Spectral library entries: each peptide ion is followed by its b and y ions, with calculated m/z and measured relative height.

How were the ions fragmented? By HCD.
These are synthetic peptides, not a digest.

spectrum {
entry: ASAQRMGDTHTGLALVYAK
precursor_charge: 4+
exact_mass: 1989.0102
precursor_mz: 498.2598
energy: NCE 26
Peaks
* 147.113 -> 13 y1
* 159.076 -> 19 b2
* 218.150 -> 8 y2
* 381.213 -> 13 y3
* 480.282 -> 16 y4
* 492.922 -> 4 y14^3+
* 528.238 -> 4 b10^2+
* 537.275 -> 4 b16^3+
* 587.335 -> 22 y11^2+
* 587.642 -> 19 y16^3+
* 607.273 -> 3 b12^2+
* 611.321 -> 88 y17^3+
* 640.332 -> 100 y18^3+
* 663.815 -> 17 b13^2+
* 699.333 -> 17 b14^2+
* 755.875 -> 5 b15^2+
* 834.508 -> 12 y8
* 935.556 -> 7 y9
}

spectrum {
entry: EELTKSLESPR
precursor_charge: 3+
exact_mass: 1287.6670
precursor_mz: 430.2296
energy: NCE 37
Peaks
* 136.589 -> 5 y2^2+
* 175.119 -> 30 y1
* 259.092 -> 5 b2
* 272.172 -> 30 y2
* 301.163 -> 1 b5^2+
* 359.204 -> 60 y3
* 372.177 -> 1 b3
* 408.732 -> 12 y7^2+
* 459.256 -> 5 y8^2+
* 473.224 -> 1 b4
* 488.246 -> 56 y4
* 515.798 -> 1 y9^2+
* 601.319 -> 30 b5
* 601.330 -> 30 y5
* 688.351 -> 100 b6
* 688.362 -> 100 y6
* 801.435 -> 1 b7
* 816.457 -> 14 y7
* 917.505 -> 5 y8
}

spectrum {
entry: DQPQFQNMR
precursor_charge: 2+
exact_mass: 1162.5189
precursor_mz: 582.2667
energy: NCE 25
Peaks
* 175.119 -> 4 y1
* 244.093 -> 20 b2
* 460.724 -> 100 y7^2+
* 548.261 -> 4 y4
* 695.329 -> 11 y5
* 823.388 -> 5 y6
* 920.441 -> 57 y7
}

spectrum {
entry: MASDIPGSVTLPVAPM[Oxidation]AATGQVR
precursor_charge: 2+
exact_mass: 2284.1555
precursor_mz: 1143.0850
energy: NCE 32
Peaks
* 175.119 -> 5 y1
* 203.085 -> 11 b2
* 290.117 -> 3 b3
* 405.144 -> 37 b4
* 459.267 -> 6 y4
* 518.228 -> 12 b5
* 560.315 -> 6 y5
* 607.322 -> 4 y12^2+
* 631.352 -> 4 y6
* 672.302 -> 2 b7
* 702.389 -> 2 y7
* 759.334 -> 2 b8
* 858.403 -> 3 b9
* 884.475 -> 10 y18^2+
* 946.477 -> 27 y9
* 959.450 -> 8 b10
* 1017.515 -> 13 y10
* 1072.534 -> 3 b11
* 1116.583 -> 3 y11
* 1169.587 -> 2 b12
* 1213.636 -> 100 y12
* 1326.720 -> 12 y13
* 1427.767 -> 23 y14
* 1526.836 -> 4 y15
* 1670.889 -> 3 y17
* 1767.942 -> 24 y18
}

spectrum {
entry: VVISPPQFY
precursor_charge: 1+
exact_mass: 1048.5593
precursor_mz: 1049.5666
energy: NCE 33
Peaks
* 182.081 -> 4 y1
* 199.144 -> 4 b2
* 312.228 -> 1 b3
* 329.150 -> 1 y2
* 399.260 -> 2 b4
* 457.208 -> 1 y3
* 496.313 -> 1 b5
* 554.261 -> 15 y4
* 593.366 -> 1 b6
* 651.314 -> 100 y5
* 721.424 -> 1 b7
* 738.346 -> 5 y6
* 851.430 -> 1 y7
* 868.493 -> 1 b8
}

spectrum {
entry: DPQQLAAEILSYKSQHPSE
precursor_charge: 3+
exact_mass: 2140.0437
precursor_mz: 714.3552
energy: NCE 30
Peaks
* 148.060 -> 22 y1
* 213.087 -> 23 b2
* 235.092 -> 12 y2
* 332.145 -> 100 y3
* 341.146 -> 22 b3
* 406.698 -> 4 y7^2+
* 469.204 -> 52 y4
* 488.230 -> 3 y8^2+
* 531.746 -> 9 y9^2+
* 582.288 -> 28 b5
* 588.288 -> 9 y10^2+
* 644.830 -> 16 y11^2+
* 653.325 -> 14 b6
* 684.295 -> 17 y6
* 709.352 -> 22 y12^2+
* 724.362 -> 8 b7
* 744.870 -> 34 y13^2+
* 780.389 -> 77 y14^2+
* 812.390 -> 16 y7
* 836.931 -> 73 y15^2+
* 853.405 -> 18 b8
* 900.960 -> 46 y16^2+
* 905.460 -> 12 b16^2+
* 964.989 -> 16 y17^2+
* 966.489 -> 7 b9
* 975.453 -> 12 y8
* 1062.485 -> 30 y9
* 1175.569 -> 15 y10
}

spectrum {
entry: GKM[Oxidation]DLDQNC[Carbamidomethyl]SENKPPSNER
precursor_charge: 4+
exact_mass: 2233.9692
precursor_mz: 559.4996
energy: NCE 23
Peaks
* 338.652 -> 6 b6^2+
* 350.175 -> 11 y6^2+
* 402.681 -> 12 b7^2+
* 439.867 -> 17 y11^3+
* 459.703 -> 20 b8^2+
* 471.244 -> 11 y8^2+
* 477.881 -> 8 y12^3+
* 520.567 -> 12 y13^3+
* 535.765 -> 33 y9^2+
* 539.718 -> 29 b9^2+
* 558.909 -> 10 y14^3+
* 561.270 -> 11 b5
* 579.281 -> 100 y10^2+
* 602.289 -> 11 y5
* 659.296 -> 64 y11^2+
* 676.297 -> 13 b6
* 699.342 -> 14 y6
* 716.318 -> 37 y12^2+
* 804.356 -> 9 b7
}

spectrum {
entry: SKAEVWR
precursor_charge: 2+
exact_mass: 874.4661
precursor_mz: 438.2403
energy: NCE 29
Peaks
* 175.119 -> 9 y1
* 216.134 -> 16 b2
* 287.171 -> 4 b3
* 361.198 -> 4 y2
* 394.724 -> 10 y6^2+
* 416.214 -> 1 b4
* 460.267 -> 12 y3
* 515.282 -> 1 b5
* 589.309 -> 22 y4
* 660.346 -> 100 y5
* 788.441 -> 1 y6
}

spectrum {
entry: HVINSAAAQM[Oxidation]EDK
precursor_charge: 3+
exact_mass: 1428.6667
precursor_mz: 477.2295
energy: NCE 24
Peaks
* 147.113 -> 5 y1
* 232.634 -> 2 b4^2+
* 237.135 -> 12 b2
* 262.140 -> 6 y2
* 276.150 -> 14 b5^2+
* 311.669 -> 30 b6^2+
* 333.642 -> 10 y5^2+
* 347.188 -> 19 b7^2+
* 350.219 -> 7 b3
* 369.160 -> 24 y6^2+
* 382.706 -> 4 b8^2+
* 391.182 -> 5 y3
* 404.679 -> 21 y7^2+
* 440.197 -> 3 y8^2+
* 446.735 -> 1 b9^2+
* 464.262 -> 18 b4
* 483.713 -> 1 y9^2+
* 520.253 -> 2 b10^2+
* 538.218 -> 25 y4
* 551.294 -> 91 b5
* 622.331 -> 47 b6
* 666.276 -> 39 y5
* 693.368 -> 35 b7
* 737.313 -> 72 y6
* 764.405 -> 4 b8
* 808.351 -> 100 y7
* 879.388 -> 4 y8
* 892.464 -> 1 b9
* 966.420 -> 1 y9
}

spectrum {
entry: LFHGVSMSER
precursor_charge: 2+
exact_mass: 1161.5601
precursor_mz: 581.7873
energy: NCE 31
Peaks
* 175.119 -> 7 y1
* 261.160 -> 1 b2
* 391.194 -> 1 y3
* 398.219 -> 16 b3
* 451.711 -> 100 y8^2+
* 455.240 -> 4 b4
* 522.234 -> 2 y4
* 525.245 -> 11 y9^2+
* 554.309 -> 2 b5
* 609.266 -> 15 y5
* 708.334 -> 11 y6
* 765.356 -> 59 y7
* 902.415 -> 16 y8
* 1049.483 -> 1 y9
}

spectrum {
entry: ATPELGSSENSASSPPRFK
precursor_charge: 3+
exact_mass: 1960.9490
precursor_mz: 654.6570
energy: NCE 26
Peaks
* 173.092 -> 16 b2
* 322.698 -> 4 y5^2+
* 366.214 -> 2 y6^2+
* 399.187 -> 3 b4
* 409.730 -> 3 y7^2+
* 445.248 -> 1 y8^2+
* 488.764 -> 2 y9^2+
* 512.271 -> 4 b5
* 545.786 -> 2 y10^2+
* 547.335 -> 2 y4
* 610.307 -> 1 y11^2+
* 644.388 -> 16 y5
* 653.823 -> 5 y12^2+
* 697.339 -> 9 y13^2+
* 725.850 -> 54 y14^2+
* 731.420 -> 7 y6
* 782.392 -> 52 y15^2+
* 818.452 -> 11 y7
* 846.913 -> 17 y16^2+
* 889.489 -> 3 y8
* 895.439 -> 100 y17^2+
* 976.521 -> 1 y9
* 1090.564 -> 1 y10
}

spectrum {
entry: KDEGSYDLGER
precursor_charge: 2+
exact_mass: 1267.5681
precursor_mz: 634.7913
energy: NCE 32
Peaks
* 175.119 -> 20 y1
* 244.129 -> 19 b2
* 304.162 -> 1 y2
* 361.183 -> 12 y3
* 373.172 -> 11 b3
* 430.193 -> 2 b4
* 474.267 -> 66 y4
* 517.225 -> 3 b5
* 589.294 -> 14 y5
* 680.289 -> 2 b6
* 752.357 -> 17 y6
* 795.316 -> 19 b7
* 839.389 -> 15 y7
* 896.411 -> 51 y8
* 908.400 -> 3 b8
* 965.421 -> 1 b9
* 1025.453 -> 61 y9
* 1094.464 -> 4 b10
* 1140.480 -> 100 y10
}